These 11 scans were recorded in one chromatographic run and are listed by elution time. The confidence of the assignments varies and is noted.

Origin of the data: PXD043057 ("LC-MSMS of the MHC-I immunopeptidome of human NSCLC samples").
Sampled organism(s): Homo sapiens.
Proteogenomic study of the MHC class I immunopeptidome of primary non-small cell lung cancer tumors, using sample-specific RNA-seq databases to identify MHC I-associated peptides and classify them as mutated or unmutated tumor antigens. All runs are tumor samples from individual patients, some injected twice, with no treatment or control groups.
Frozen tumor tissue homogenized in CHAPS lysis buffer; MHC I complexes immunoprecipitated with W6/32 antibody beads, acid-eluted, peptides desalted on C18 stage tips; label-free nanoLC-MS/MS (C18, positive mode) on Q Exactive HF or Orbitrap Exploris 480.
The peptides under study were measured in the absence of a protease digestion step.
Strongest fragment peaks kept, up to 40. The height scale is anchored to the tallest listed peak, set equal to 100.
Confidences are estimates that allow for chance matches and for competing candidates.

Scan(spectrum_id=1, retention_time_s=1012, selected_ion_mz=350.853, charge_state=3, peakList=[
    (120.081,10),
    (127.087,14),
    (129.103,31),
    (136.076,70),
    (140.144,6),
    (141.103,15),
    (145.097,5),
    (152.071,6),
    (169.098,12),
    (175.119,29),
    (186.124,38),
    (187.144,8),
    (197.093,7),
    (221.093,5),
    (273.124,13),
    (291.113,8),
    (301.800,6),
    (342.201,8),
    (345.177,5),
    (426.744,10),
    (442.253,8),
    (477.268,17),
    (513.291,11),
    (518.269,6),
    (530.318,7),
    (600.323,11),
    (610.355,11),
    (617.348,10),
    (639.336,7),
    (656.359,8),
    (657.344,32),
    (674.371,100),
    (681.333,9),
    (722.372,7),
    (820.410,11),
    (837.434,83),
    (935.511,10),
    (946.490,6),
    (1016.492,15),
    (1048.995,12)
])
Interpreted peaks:
136.076	imm(Y)
175.119	y1
186.124	a2
197.093	b2-NH3
221.093	int(YG)
345.177	p-NH3³⁺
442.253	y3-NH3
513.291	y4-NH3
530.318	y4
600.323	y5-NH3
617.348	y5
656.359	y6-H2O
657.344	y6-NH3
674.371	y6
820.410	y7-NH3
837.434	y7
Top hit: NVYGSAQRR (99%)
Formula: C43H71N17O14; Calculated monoisotopic mass: 1049.5366 Da; Bond coverage: 5 of 8; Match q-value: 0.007; Taxon: Homo sapiens

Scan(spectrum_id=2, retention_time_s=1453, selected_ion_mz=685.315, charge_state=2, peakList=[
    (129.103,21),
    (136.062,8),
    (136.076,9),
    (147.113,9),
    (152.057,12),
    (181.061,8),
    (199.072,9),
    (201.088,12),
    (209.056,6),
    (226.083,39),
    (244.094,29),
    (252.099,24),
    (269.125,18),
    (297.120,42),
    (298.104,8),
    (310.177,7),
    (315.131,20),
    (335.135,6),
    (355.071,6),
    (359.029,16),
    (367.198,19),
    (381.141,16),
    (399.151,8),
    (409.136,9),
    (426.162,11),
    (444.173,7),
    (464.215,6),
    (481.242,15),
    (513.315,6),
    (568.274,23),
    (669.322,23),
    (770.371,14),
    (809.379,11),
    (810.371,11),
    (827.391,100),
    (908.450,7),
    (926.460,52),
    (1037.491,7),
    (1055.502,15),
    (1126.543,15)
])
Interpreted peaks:
129.103	y1-H2O
136.076	imm(Y)
147.113	y1
201.088	int(AE)
226.083	b2-H2O
244.094	b2
297.120	b3-H2O
298.104	b3-NH3
310.177	y2
315.131	b3
335.135	int(NGY)
367.198	y3
426.162	b4-H2O
444.173	b4
464.215	y4-NH3
481.242	y4
568.274	y5
669.322	y6
770.371	y7
809.379	y8-H2O
810.371	y8-NH3
827.391	y8
908.450	y9-H2O
926.460	y9
1037.491	y10-H2O
1055.502	y10
1126.543	y11
Top hit: ENAEVGTTSNGYK (99%)
Formula: C56H88N16O24; Calculated monoisotopic mass: 1368.6157 Da; Bond coverage: 11 of 12; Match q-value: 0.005; Taxon: Homo sapiens

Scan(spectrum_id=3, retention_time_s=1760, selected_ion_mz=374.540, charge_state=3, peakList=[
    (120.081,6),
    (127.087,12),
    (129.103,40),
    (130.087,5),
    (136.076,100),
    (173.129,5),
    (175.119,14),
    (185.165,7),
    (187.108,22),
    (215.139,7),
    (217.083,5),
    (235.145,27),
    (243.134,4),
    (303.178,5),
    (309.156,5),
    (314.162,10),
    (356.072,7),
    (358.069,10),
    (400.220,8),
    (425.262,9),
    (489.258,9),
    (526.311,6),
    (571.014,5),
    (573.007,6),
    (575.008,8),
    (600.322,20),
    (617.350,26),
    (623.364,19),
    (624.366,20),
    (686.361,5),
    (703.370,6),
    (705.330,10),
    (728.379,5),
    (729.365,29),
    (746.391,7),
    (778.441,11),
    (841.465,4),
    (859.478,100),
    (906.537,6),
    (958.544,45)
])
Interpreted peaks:
136.076	imm(Y)
175.119	y1
215.139	int(IE-CO)
217.083	int(ES)
235.145	a2
243.134	int(IE)
303.178	y2
600.322	y5-NH3
617.350	y5
728.379	y6-H2O
729.365	y6-NH3
746.391	y6
841.465	y7-H2O
859.478	y7
958.544	y8
Top hit: YVIESARQR (99%)
Formula: C48H80N16O15; Calculated monoisotopic mass: 1120.5989 Da; Bond coverage: 6 of 8; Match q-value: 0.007; Taxon: Homo sapiens

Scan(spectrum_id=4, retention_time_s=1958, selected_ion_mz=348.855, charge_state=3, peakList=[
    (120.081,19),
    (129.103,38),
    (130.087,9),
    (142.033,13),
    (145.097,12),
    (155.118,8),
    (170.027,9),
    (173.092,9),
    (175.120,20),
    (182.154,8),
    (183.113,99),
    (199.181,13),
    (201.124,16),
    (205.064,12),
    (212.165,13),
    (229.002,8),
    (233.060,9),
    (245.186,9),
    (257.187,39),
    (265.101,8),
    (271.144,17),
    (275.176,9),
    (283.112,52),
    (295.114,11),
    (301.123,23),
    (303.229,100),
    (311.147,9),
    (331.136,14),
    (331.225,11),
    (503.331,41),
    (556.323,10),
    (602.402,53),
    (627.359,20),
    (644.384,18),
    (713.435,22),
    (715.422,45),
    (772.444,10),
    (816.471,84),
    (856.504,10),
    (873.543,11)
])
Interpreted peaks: -
Top hit: unknown

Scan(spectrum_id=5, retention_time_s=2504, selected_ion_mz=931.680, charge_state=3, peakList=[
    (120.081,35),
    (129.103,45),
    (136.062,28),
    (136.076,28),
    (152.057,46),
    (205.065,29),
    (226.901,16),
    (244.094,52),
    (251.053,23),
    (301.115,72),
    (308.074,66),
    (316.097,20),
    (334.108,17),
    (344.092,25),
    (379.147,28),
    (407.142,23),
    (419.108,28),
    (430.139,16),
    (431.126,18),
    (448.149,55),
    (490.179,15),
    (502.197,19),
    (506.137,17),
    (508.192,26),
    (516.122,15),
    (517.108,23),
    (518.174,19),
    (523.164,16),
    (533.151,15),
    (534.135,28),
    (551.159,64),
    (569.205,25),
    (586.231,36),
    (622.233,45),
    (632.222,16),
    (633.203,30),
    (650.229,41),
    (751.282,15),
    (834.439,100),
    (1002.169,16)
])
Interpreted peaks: -
Top hit: none found

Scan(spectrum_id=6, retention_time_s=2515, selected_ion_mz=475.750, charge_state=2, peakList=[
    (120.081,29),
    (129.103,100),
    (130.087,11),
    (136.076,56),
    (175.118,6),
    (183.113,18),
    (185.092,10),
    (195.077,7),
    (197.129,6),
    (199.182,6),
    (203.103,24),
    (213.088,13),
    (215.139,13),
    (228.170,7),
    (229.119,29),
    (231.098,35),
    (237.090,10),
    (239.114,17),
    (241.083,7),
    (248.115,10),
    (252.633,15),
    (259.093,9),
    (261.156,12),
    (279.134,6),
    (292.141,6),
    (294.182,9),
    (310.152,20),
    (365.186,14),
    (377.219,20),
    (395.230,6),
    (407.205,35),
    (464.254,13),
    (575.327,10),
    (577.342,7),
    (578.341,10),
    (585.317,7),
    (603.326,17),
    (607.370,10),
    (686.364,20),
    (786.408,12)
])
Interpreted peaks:
229.119	y2-H2O
239.114	b2
252.633	b5²⁺
292.141	b3-H2O
294.182	int(PPV)
310.152	b3
395.230	int(PPVT)
407.205	b4
575.327	a6
585.317	b6-H2O
603.326	b6
686.364	b7-H2O
Top hit: HTAPPVTEV (85%)
Formula: C42H67N11O14; Calculated monoisotopic mass: 949.4869 Da; Bond coverage: 5 of 8; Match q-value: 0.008; Taxon: Homo sapiens

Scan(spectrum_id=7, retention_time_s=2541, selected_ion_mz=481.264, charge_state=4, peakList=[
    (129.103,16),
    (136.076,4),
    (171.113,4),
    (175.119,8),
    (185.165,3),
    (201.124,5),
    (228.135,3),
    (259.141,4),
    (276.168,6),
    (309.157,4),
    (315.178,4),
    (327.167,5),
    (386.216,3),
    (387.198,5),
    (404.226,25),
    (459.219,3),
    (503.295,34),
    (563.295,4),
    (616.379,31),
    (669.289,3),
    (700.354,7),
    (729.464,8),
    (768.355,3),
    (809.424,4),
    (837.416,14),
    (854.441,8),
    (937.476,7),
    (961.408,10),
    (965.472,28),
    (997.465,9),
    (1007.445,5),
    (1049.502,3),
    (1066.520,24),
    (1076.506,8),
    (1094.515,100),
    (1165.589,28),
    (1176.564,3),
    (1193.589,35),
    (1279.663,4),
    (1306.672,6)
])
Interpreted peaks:
171.113	a2
175.119	y1
228.135	int(QV)
259.141	y2-NH3
276.168	y2
309.157	b3-H2O
327.167	b3
386.216	y3-H2O
387.198	y3-NH3
404.226	y3
503.295	y4
563.295	b5
616.379	y5
700.354	b6
729.464	y6
809.424	a7
837.416	b7
937.476	a8
965.472	b8
1066.520	a9
1076.506	b9-H2O
1094.515	b9
1165.589	a10
1176.564	b10-NH3
1193.589	b10
1306.672	b11
Top hit: PTQVHHHQEVILVQTR (99%)
Formula: C84H136N28O24; Calculated monoisotopic mass: 1921.0282 Da; Bond coverage: 12 of 15; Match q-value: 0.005; Taxon: Homo sapiens

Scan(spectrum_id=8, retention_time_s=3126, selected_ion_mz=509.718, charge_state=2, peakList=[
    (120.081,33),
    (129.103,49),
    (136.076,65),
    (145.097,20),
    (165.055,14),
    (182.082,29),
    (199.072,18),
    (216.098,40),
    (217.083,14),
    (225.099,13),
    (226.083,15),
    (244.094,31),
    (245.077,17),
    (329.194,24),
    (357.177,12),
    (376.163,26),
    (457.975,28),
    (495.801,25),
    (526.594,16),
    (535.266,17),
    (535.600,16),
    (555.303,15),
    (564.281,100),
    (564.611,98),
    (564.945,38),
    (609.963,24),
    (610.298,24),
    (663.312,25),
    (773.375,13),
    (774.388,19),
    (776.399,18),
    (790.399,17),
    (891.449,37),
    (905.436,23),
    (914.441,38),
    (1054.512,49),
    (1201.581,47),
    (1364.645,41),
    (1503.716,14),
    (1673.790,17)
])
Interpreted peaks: -
Top hit: none found
Some peaks fit a peptide that may have been co-isolated: NELVSTHGY/2 at m/z 510.24, with y1 182.082, b2 244.094, b3 357.177, y3 376.163, y6 663.312, y7 776.399, y8 905.436

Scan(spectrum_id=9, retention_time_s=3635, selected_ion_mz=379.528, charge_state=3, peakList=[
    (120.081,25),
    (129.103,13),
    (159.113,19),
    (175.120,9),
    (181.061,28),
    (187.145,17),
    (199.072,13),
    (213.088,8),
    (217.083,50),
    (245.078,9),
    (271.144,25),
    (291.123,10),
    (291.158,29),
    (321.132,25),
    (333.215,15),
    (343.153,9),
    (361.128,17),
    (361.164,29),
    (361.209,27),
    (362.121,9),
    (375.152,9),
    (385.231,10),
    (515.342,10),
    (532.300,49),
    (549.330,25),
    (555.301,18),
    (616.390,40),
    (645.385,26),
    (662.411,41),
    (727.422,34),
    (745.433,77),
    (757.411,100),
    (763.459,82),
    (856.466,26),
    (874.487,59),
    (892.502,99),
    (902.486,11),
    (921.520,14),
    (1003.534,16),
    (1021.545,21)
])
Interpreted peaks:
120.081	imm(F)
217.083	a2
245.078	b2
532.300	y4-NH3
549.330	y4
645.385	y5-NH3
662.411	y5
763.459	y6
874.487	y7-H2O
892.502	y7
1003.534	y8-H2O
1021.545	y8
Top hit: DEETLARRF (95%)
Formula: C48H77N15O17; Calculated monoisotopic mass: 1135.5622 Da; Bond coverage: 5 of 8; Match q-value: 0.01; Taxon: Homo sapiens

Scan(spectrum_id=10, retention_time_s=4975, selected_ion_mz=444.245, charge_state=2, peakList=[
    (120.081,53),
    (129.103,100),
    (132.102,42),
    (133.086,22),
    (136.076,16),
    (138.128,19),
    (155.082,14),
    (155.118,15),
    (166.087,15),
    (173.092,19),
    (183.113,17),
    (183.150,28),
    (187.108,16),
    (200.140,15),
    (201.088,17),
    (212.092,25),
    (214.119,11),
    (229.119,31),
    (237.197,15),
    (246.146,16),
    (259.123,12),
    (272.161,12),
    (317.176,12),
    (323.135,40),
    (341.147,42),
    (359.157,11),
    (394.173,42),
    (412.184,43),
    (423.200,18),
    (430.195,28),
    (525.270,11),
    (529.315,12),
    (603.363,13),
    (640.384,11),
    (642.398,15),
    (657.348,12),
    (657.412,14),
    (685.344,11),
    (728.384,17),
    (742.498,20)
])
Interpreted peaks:
132.102	y1
173.092	a2
201.088	b2
229.119	y2-NH3
246.146	y2
272.161	int(SAI)
341.147	b4-H2O
359.157	b4
412.184	b5-H2O
430.195	b5
525.270	b6-H2O
Top hit: EAASAIVNL (95%)
Formula: C38H66N10O14; Calculated monoisotopic mass: 886.4760 Da; Bond coverage: 5 of 8; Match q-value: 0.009; Taxon: Homo sapiens

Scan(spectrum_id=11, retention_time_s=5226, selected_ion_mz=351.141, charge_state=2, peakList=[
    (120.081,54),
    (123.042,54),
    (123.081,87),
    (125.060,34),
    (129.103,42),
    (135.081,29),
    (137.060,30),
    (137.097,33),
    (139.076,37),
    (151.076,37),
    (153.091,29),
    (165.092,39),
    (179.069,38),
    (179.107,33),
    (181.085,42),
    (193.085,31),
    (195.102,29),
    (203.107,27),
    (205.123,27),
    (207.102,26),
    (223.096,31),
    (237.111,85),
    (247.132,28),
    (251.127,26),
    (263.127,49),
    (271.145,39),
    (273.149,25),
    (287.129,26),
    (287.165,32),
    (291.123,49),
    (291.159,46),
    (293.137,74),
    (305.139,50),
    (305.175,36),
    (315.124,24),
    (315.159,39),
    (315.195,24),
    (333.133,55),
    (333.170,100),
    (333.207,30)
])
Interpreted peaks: -
Top hit: unassigned